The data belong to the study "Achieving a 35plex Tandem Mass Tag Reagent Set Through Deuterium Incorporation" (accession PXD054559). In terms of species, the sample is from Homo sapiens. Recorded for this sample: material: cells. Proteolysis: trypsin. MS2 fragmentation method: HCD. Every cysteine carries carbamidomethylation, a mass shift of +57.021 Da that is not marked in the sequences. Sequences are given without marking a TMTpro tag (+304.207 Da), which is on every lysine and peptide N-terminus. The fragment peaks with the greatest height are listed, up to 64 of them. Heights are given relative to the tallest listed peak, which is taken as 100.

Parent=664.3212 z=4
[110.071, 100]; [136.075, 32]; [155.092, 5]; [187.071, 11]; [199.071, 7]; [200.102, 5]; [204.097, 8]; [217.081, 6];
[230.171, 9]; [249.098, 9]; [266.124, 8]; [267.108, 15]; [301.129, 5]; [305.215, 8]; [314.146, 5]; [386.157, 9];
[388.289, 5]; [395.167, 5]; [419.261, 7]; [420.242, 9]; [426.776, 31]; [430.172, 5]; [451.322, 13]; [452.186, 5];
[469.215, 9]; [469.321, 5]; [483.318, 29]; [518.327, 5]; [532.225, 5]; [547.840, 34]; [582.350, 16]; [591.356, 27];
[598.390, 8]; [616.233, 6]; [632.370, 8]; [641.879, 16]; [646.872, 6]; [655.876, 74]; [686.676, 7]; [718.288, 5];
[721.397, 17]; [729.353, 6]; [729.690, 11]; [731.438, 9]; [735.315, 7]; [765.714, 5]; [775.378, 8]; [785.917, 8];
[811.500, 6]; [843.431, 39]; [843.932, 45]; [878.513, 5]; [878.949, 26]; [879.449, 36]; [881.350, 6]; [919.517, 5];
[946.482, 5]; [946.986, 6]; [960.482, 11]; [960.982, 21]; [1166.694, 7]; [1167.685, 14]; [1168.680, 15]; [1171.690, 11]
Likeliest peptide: DKLESEMEDAYHEHQAN
Certainty: 0.99
Also possible: none in contention
Modifications: only the fixed ones
Formula: C100[13C]14H174N26[15N]4O40S
Matched intensity: 78%
Bonds covered: 13 of 16
Source protein: Splicing factor, proline- and glutamine-rich (SFPQ, P23246)
Protein positions: 517-533
Organism: Homo sapiens
Measured neutral mass: 2653.256 Da
Explained peaks:
204.097: y(2)
469.215: y(4)
735.315: y(6)
420.242: b(1)
426.776: b(2)^2
483.318: b(3)^2
547.840: b(4)^2
591.356: b(5)^2
655.876: b(6)^2
721.397: b(7)^2
785.917: b(8)^2
843.431: b(9)^2
878.949: b(10)^2
960.482: b(11)^2
729.353: b(13)^3
187.071: y(2)-NH3
314.146: y(3)-H2O
452.186: y(4)-NH3
718.288: y(6)-NH3
881.350: y(7)-NH3
582.350: b(5)-H2O^2
646.872: b(6)-H2O^2
199.071: int(ES-H2O)
200.102: int(QA)
217.081: int(ES)
249.098: int(HE-H2O)
266.124: int(HQ)
267.108: int(HE)
301.129: int(YH)
395.167: int(EHQ)
430.172: int(YHE)
532.225: int(HEHQ)
110.071: imm(H)
136.075: imm(Y)
305.215: intact tag
729.690: b(13)^3 13C
843.932: b(9)^2 13C
879.449: b(10)^2 13C
960.982: b(11)^2 13C